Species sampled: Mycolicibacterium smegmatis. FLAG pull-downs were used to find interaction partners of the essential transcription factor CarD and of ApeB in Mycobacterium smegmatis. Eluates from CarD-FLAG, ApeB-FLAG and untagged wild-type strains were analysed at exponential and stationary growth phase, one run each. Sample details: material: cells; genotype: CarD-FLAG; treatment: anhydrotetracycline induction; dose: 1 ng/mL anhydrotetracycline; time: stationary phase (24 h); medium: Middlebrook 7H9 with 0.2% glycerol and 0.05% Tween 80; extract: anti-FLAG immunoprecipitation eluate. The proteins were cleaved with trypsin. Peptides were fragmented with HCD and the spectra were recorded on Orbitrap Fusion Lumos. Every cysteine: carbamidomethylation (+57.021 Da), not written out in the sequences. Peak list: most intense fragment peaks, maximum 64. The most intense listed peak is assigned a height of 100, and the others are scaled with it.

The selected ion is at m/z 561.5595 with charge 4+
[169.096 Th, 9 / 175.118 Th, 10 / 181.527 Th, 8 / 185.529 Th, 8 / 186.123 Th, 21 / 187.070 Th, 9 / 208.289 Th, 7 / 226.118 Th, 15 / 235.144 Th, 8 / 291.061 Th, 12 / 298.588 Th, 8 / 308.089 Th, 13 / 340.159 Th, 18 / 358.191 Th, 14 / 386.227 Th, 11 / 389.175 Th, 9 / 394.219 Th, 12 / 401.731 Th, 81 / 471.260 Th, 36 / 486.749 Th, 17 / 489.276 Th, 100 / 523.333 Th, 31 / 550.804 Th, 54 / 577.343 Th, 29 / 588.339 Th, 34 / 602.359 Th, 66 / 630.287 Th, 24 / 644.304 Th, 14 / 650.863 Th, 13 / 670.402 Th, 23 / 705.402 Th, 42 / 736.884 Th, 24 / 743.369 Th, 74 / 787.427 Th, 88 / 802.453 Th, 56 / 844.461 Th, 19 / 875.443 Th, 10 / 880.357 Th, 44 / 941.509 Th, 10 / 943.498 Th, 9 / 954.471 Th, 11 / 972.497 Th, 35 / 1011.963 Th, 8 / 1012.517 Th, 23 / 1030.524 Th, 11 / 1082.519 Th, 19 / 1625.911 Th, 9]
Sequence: RPGVLFTGDSLGAGKPASGAGISK
Posterior probability: 90%
Other possibilities: none in contention
Precursor mass error: +0.9 ppm
Cleavages seen: 7 of 23
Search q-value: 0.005
Protein: Geranylgeranyl reductase (MSMEI_0998, I7G7T9)
Species: Mycolicibacterium smegmatis
Observed mass: 2242.209 Da
Peptide ends: one end was not made by the enzyme
Annotation:
386.227,b7(2+)
394.219,y9(2+)
523.333,b5
550.804,y13(2+)
650.863,y15(2+)
670.402,b6
736.884,y17(2+)
787.427,y9
943.498,b9
1012.517,b10-H2O
1030.524,b10